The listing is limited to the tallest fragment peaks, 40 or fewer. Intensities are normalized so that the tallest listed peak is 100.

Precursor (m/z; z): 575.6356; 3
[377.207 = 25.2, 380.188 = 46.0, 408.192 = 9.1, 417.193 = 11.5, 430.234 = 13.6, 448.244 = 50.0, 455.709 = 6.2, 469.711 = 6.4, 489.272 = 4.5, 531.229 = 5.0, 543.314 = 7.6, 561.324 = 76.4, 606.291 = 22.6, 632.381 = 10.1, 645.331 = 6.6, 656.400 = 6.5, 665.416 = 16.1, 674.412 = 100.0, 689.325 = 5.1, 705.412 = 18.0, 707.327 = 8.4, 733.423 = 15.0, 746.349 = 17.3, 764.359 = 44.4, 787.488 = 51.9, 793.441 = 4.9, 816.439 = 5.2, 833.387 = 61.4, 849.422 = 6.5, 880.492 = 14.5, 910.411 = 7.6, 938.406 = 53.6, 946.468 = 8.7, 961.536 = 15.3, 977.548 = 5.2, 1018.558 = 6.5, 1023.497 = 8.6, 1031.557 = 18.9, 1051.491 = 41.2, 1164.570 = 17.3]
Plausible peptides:
- IHEPETGC(pam)LLIATEK - 90%
Modified residues: propionamide on C8
Chemical formula: C75H125N19O25S
Precursor error: +2.0 ppm
Explained intensity: 74%
Stretches of unproven order: I1-E3, P4-E5, T13-K15
Assigned peaks: {"377.207": "y3+", "448.244": "y4+", "561.324": "y5+", "674.412": "y6+", "787.488": "y7+", "961.536": "y8+", "1018.558": "y9+", "380.188": "b3+", "606.291": "b5+", "707.327": "b6+", "764.359": "b7+", "938.406": "b8+", "469.711": "b8++", "1051.491": "b9+", "1164.570": "b10+", "430.234": "y4-H2O+", "543.314": "y5-H2O+", "656.400": "y6-H2O+", "689.325": "b6-H2O+", "746.349": "b7-H2O+", "910.411": "a8+", "1023.497": "a9+"}

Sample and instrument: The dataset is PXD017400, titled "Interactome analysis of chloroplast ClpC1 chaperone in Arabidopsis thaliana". Derived from Arabidopsis thaliana. Conditions of this sample: material: rosette leaf, StrepTactin affinity eluate. The digesting enzyme was trypsin. These spectra were measured on Q Exactive.